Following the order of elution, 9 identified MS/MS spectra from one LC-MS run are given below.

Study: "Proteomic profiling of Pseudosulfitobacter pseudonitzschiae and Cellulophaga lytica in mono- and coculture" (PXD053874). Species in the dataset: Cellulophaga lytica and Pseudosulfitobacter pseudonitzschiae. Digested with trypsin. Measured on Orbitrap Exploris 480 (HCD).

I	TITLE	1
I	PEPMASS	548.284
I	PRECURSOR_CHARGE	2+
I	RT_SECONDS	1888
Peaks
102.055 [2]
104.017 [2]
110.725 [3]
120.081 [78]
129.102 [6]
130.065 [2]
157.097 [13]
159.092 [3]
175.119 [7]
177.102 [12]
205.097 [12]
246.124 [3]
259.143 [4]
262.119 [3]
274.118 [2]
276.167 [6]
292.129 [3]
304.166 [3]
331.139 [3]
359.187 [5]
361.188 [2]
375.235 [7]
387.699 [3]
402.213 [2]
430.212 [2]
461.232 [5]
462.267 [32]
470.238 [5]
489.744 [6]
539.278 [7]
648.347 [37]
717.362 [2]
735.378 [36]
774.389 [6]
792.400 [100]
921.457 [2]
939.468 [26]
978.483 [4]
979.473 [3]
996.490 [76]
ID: VGFGSWSVTR 99%
Peaks accounted for: 120.081 [imm F] | 129.102 [a2] | 157.097 [b2] | 159.092 [imm W] | 175.119 [y1] | 177.102 [internal GF-CO] | 205.097 [internal GF] | 246.124 [internal SW-CO] | 259.143 [y2-NH3] | 262.119 [internal GFG] | 274.118 [internal SW] | 276.167 [y2] | 292.129 [internal FGS] | 304.166 [b3] | 331.139 [internal GSW] | 359.187 [y6-H2O(2+)] | 361.188 [b4] | 375.235 [y3] | 387.699 [y7-H2O(2+)] | 430.212 [b5-H2O] | 461.232 [y8-H2O(2+)] | 462.267 [y4] | 470.238 [y8(2+)] | 489.744 [y9-H2O(2+)] | 539.278 [precursor-H2O(2+)] | 648.347 [y5] | 717.362 [y6-H2O] | 735.378 [y6] | 774.389 [y7-H2O] | 792.400 [y7] | 939.468 [y8] | 978.483 [y9-H2O] | 996.490 [y9]

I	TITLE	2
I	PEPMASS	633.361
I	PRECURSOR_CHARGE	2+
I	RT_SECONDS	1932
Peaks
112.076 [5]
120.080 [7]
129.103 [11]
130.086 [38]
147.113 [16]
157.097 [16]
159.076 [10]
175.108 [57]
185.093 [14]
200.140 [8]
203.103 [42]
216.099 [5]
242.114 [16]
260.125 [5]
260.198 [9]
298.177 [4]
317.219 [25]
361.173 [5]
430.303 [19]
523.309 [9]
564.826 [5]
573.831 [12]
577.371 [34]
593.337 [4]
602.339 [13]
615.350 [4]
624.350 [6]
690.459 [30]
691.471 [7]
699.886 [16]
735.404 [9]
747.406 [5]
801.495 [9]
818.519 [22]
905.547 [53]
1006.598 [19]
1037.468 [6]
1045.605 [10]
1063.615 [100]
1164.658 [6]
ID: TTGTSQIFLGLK 99%
Peaks accounted for: 120.080 [imm F] | 129.103 [y1-H2O] | 130.086 [y1-NH3] | 147.113 [y1] | 159.076 [internal TG] | 175.108 [a2] | 185.093 [b2-H2O] | 203.103 [b2] | 216.099 [internal SQ] | 242.114 [b3-H2O] | 260.125 [b3] | 260.198 [y2] | 317.219 [y3] | 361.173 [b4] | 430.303 [y4] | 523.309 [y10-H2O(2+)] | 573.831 [y11-H2O(2+)] | 577.371 [y5] | 624.350 [precursor-H2O(2+)] | 690.459 [y6] | 801.495 [y7-NH3] | 818.519 [y7] | 905.547 [y8] | 1006.598 [y9] | 1045.605 [y10-H2O] | 1063.615 [y10] | 1164.658 [y11]

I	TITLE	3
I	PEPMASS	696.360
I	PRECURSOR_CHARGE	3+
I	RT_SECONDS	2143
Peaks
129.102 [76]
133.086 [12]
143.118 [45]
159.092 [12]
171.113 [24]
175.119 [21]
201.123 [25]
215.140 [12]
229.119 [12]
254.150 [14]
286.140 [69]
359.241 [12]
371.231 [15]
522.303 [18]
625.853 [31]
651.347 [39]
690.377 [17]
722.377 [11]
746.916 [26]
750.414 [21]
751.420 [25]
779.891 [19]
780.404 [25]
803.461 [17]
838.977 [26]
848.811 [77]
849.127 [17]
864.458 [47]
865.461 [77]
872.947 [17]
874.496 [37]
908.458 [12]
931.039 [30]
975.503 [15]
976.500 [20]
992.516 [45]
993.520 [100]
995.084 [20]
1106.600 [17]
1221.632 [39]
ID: ASLASVDGEVNDAEKVVLDR 90%
Peaks accounted for: 175.119 [y1] | 254.150 [b3-H2O] | 722.377 [y13(2+)] | 779.891 [y14(2+)] | 872.947 [y16(2+)] | 908.458 [y17(2+)]

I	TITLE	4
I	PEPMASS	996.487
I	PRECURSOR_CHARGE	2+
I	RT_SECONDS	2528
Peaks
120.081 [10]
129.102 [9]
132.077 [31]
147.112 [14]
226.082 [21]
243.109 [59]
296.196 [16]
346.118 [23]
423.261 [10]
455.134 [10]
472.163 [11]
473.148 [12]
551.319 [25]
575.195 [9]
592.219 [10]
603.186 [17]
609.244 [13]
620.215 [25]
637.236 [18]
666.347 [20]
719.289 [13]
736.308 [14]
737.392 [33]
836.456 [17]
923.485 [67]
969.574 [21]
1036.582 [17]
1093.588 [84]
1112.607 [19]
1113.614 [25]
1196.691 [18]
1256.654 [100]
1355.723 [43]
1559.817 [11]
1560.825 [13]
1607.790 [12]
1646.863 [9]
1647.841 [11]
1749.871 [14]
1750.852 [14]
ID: NQCSGFVYGISVADQYIK 90%
Peaks accounted for: 120.081 [imm F] | 129.102 [y1-H2O] | 147.112 [y1] | 226.082 [b2-NH3] | 243.109 [b2] | 346.118 [b3] | 423.261 [y3] | 472.163 [b5-H2O] | 473.148 [b5-NH3] | 551.319 [y4] | 609.244 [a6] | 620.215 [b6-NH3] | 637.236 [b6] | 666.347 [y5] | 719.289 [b7-NH3] | 736.308 [b7] | 737.392 [y6] | 836.456 [y7] | 923.485 [y8] | 1036.582 [y9] | 1093.588 [y10] | 1256.654 [y11] | 1355.723 [y12] | 1559.817 [y14] | 1560.825 [y14+i] | 1646.863 [y15] | 1749.871 [y16]

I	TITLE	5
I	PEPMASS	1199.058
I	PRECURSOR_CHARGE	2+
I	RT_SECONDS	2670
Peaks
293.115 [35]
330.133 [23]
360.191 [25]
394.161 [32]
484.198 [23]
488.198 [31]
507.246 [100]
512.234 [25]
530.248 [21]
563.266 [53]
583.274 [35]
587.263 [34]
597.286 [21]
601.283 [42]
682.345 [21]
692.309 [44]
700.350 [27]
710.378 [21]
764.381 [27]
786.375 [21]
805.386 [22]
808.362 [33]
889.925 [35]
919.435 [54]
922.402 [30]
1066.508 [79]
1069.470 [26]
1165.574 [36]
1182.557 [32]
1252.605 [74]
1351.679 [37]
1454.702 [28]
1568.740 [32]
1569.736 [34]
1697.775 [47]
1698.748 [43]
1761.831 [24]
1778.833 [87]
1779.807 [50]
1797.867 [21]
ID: IGTEEAVENCVSVFNLESDDVK 90%
Peaks accounted for: 512.234 [b5-H2O] | 530.248 [b5] | 563.266 [y5] | 583.274 [b6-H2O] | 601.283 [b6] | 682.345 [b7-H2O] | 692.309 [y6] | 700.350 [b7] | 805.386 [y7] | 889.925 [y16-H2O(2+)] | 919.435 [y8] | 1066.508 [y9] | 1165.574 [y10] | 1252.605 [y11] | 1351.679 [y12] | 1454.702 [y13] | 1568.740 [y14] | 1569.736 [y14+i] | 1697.775 [y15] | 1778.833 [y16-H2O] | 1779.807 [y16-NH3]

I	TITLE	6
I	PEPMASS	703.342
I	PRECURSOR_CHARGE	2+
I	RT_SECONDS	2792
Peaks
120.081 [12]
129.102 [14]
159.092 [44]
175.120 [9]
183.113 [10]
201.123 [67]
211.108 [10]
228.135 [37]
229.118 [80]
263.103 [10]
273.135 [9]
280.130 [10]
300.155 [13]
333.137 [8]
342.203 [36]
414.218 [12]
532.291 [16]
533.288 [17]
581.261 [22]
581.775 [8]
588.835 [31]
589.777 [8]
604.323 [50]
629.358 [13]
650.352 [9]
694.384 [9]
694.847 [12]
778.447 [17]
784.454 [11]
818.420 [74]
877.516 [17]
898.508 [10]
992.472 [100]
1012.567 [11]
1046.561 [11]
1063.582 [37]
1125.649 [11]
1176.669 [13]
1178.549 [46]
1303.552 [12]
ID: LNWC[+71.0371]DVANMLR 90%
Peaks accounted for: 159.092 [imm W] | 175.120 [y1] | 211.108 [b2-NH3] | 228.135 [b2] | 414.218 [b3] | 533.288 [y4] | 581.261 [y9-NH3(2+)] | 589.777 [y9(2+)] | 604.323 [y5] | 818.420 [y7] | 992.472 [y8] | 1178.549 [y9]

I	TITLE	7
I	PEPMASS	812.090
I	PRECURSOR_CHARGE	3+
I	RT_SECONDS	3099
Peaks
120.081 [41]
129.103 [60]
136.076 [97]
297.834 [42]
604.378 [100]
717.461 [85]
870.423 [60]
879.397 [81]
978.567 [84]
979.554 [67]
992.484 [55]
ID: KPEDDFFITAYQNFITSLRK with an M+1 precursor 90%
Peaks accounted for: 120.081 [imm F] | 129.103 [y1-H2O] | 136.076 [imm Y] | 604.378 [y5] | 717.461 [y6] | 879.397 [b7] | 978.567 [y8] | 992.484 [b8]

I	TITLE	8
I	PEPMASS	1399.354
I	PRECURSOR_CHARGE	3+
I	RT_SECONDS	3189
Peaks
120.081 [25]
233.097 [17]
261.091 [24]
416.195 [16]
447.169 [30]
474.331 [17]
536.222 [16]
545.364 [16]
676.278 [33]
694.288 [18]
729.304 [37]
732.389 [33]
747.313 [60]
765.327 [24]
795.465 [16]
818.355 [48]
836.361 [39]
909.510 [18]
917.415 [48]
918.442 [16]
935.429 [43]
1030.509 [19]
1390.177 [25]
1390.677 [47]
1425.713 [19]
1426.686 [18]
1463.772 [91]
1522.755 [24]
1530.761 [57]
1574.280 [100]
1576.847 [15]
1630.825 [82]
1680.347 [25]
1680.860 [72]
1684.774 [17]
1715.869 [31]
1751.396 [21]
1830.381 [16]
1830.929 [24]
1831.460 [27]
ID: EMFGAGTAAVISPIAGFGFRDNDYMLPTNLENSYATLLK with an M+1 precursor 90%
Peaks accounted for: 120.081 [imm F] | 233.097 [a2] | 261.091 [b2] | 447.169 [b4-H2O] | 474.331 [y4] | 536.222 [b5] | 545.364 [y5] | 676.278 [b7-H2O] | 694.288 [b7] | 732.389 [y13(2+)] | 747.313 [b8-H2O] | 765.327 [b8] | 795.465 [y7] | 818.355 [b9-H2O] | 836.361 [b9] | 909.510 [y8] | 917.415 [b10-H2O] | 935.429 [b10] | 1030.509 [b11-H2O] | 1390.177 [y24(2+)] | 1390.677 [y24(2+)+i] | 1425.713 [y25(2+)] | 1463.772 [y13] | 1530.761 [y27(2+)] | 1574.280 [y28(2+)] | 1576.847 [y14] | 1630.825 [y29(2+)] | 1680.347 [y30(2+)] | 1680.860 [y30(2+)+i] | 1715.869 [y31(2+)] | 1751.396 [y32(2+)]

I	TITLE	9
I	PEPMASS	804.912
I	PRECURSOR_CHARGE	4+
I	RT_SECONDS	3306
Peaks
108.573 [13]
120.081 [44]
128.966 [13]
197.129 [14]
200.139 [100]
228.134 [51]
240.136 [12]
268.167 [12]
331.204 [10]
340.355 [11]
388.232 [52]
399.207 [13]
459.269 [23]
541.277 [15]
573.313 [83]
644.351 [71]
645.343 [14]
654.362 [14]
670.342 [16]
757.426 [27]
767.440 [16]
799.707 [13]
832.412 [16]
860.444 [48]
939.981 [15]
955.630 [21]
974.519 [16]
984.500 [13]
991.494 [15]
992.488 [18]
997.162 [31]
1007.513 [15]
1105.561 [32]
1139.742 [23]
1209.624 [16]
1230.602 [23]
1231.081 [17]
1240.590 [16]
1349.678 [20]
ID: NLADEEKAIQQVVDKWGGLDFCIANAGVGR 90%
Peaks accounted for: 120.081 [imm F] | 200.139 [a2] | 228.134 [b2] | 331.204 [y3] | 388.232 [y4] | 459.269 [y5] | 573.313 [y6] | 644.351 [y7] | 670.342 [b12(2+)] | 757.426 [y8] | 832.412 [y16(2+)] | 860.444 [y9] | 984.500 [b9] | 991.494 [b18(2+)] | 997.162 [y28(3+)] | 1007.513 [y10] | 1105.561 [b20(2+)] | 1230.602 [b22(2+)] | 1349.678 [y14]